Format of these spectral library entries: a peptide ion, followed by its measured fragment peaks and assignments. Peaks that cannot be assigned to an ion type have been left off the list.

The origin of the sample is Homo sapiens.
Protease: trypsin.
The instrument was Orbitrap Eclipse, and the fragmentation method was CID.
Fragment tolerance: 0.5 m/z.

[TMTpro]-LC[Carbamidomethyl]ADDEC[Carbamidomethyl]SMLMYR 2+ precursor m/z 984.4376
418.34 : 24 b1+, 764.44 : 51 b4+, 879.47 : 74 b5+, 880.43 : 19 b5+ M+1
960.33 : 40 y7+, 1089.48 : 100 y8+, 1090.51 : 25 y8+ M+1, 1204.48 : 75 y9+
1205.53 : 27 y9+ M+1, 1319.49 : 18 y10+, 1390.60 : 19 y11+, 1550.62 : 52 y12+
1551.63 : 21 y12+ M+1
Confidence: 0.99

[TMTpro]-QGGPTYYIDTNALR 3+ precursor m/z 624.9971
288.16 : 11 y2+, 359.19 : 10 y3+, 454.80 : 37 b6++, 473.31 : 15 y4+
483.31 : 12 y8++, 527.28 : 17 b7-H2O++, 536.30 : 100 b7++, 547.31 : 10 b3+
564.91 : 15 y9++, 574.36 : 22 y5+, 583.95 : 11 b8-H2O++, 592.89 : 95 b8++
689.30 : 82 y6+, 690.32 : 23 y6+ M+1, 692.64 : 11 y12++, 700.97 : 28 b10++
727.36 : 11 b5-H2O+, 745.39 : 14 b5+, 784.41 : 11 b12-H2O++ or y7-H2O+, 793.50 : 81 b12++
802.39 : 61 y7+, 803.40 : 18 y7+ M+1, 850.03 : 49 b13++, 908.42 : 38 b6+
909.41 : 11 b6+ M+1, 965.46 : 40 y8+, 966.50 : 17 y8+ M+1, 1071.51 : 15 b7+
Confidence: 0.99

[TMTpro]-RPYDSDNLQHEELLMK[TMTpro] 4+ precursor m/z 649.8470
418.85 : 4 b4++, 451.29 : 22 y1+, 452.26 : 4 y1+ M+1, 519.86 : 7 b6++
554.15 : 28 b11+++, 576.87 : 5 b7++, 582.37 : 40 y2+, 583.35 : 9 y2+ M+1
597.18 : 100 b12+++, 602.49 : 3 y7++, 633.43 : 3 b8++, 634.90 : 93 b13+++
672.66 : 71 b14+++, 695.43 : 18 y3+, 696.40 : 5 y3+ M+1, 697.52 : 14 b9++
716.28 : 20 b15+++, 765.98 : 7 b10++, 808.47 : 8 y4+, 895.05 : 2 b12++
937.53 : 4 y5+, 951.59 : 2 b13++
Confidence: 0.99

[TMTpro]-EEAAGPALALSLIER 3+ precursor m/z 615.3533
304.18 : 8 y2+, 417.27 : 18 y3+, 418.24 : 3 y3+ M+1, 465.76 : 19 b7++
522.38 : 54 b8++, 530.33 : 21 y4+, 531.29 : 3 y4+ M+1, 541.98 : 14 y10++
557.88 : 100 b9++, 570.48 : 6 y11++, 634.38 : 2 b3+, 649.03 : 13 b11-H2O++
657.98 : 31 b11++, 705.45 : 52 b4+ or b12-H2O++, 714.59 : 6 b12++, 730.42 : 19 y6+
731.43 : 5 y6+ M+1, 762.37 : 8 b5+, 771.08 : 35 b13++, 801.47 : 19 y7+
802.42 : 5 y7+ M+1, 835.69 : 8 b14++, 914.57 : 3 y8+, 930.46 : 5 b7+
Confidence: 0.99